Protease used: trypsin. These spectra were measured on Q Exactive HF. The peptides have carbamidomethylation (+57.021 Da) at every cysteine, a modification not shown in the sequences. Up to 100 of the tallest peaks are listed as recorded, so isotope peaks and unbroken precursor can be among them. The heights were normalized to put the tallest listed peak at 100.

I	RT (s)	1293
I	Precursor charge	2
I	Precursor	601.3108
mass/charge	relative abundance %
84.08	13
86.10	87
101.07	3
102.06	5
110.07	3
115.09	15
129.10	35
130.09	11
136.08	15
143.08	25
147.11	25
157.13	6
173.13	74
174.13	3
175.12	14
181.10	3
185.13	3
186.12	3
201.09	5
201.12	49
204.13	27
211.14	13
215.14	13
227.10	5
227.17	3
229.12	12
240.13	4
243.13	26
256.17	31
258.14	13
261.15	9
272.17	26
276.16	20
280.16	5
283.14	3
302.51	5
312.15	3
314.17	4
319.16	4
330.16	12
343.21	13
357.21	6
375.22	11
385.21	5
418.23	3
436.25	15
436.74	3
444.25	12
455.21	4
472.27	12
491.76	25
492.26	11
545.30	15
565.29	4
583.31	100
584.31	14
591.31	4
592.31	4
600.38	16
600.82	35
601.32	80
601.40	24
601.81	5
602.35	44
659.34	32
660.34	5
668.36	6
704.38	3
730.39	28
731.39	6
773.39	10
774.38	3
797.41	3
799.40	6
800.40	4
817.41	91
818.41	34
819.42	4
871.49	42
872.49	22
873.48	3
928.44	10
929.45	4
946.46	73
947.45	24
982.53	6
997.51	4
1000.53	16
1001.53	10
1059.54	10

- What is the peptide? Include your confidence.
  AALESANTTAPR [99%]

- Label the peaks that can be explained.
  86.10: imm L/I | 102.06: imm E | 115.09: a2 | 143.08: b2 | 157.13: int AL-CO | 175.12: y1 | 185.13: int AL | 215.14: int LE-CO | 243.13: int LE | 256.17: b3 | 272.17: y2 | 314.17: int ALE | 343.21: y3 | 357.21: a4 | 385.21: b4 | 444.25: y4 | 545.30: y5 | 659.34: y6 | 660.34: y6 13C | 730.39: y7 | 731.39: y7 13C | 799.40: y8-H2O | 817.41: y8 | 818.41: y8 13C | 819.42: y8 13C2 | 928.44: y9-H2O | 929.45: y9-H2O 13C | 946.46: y9 | 947.45: y9 13C | 1059.54: y10
Likely interfering peptide: TVEPEKVVDGK (2+), giving 147.11: y1 | 201.12: b2 | 204.13: y2 | 319.16: y3 | 330.16: b3 | 418.23: y4 | 871.49: y8 | 997.51: b9 | 1000.53: y9